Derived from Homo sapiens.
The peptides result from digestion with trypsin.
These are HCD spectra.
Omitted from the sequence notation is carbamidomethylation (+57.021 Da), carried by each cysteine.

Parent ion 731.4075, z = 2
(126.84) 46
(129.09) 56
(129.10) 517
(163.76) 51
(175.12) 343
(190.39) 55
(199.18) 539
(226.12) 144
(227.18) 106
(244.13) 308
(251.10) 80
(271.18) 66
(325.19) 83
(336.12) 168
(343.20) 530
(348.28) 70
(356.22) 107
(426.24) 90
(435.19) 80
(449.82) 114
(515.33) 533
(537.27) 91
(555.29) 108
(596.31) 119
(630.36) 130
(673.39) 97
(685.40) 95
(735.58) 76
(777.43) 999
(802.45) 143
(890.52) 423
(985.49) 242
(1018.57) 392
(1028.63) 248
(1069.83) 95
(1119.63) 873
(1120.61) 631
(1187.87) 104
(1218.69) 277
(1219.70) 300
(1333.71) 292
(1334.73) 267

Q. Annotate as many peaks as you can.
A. 175.12 is y1 | 199.18 is int IL-CO | 226.12 is b2-H2O | 227.18 is int IL | 244.13 is b2 | 271.18 is y2-NH3 | 325.19 is b3-H2O | 343.20 is b3 | 426.24 is b4-H2O | 515.33 is y4 | 555.29 is b5-NH3 | 630.36 is y5 | 685.40 is b6 | 777.43 is y6 | 890.52 is y7 | 1018.57 is y8 | 1119.63 is y9 | 1218.69 is y10 | 1219.70 is y10 isotope | 1333.71 is y11

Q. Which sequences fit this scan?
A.
* KDVTQIFN(+0.98)NILR: 98%

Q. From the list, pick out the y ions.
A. y1, y4, y5, y6, y7, y8, y9, y10 and y11.

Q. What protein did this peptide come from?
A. Calcium-binding protein 39-like (CAB39L, Q9H9S4), residues 95 to 106.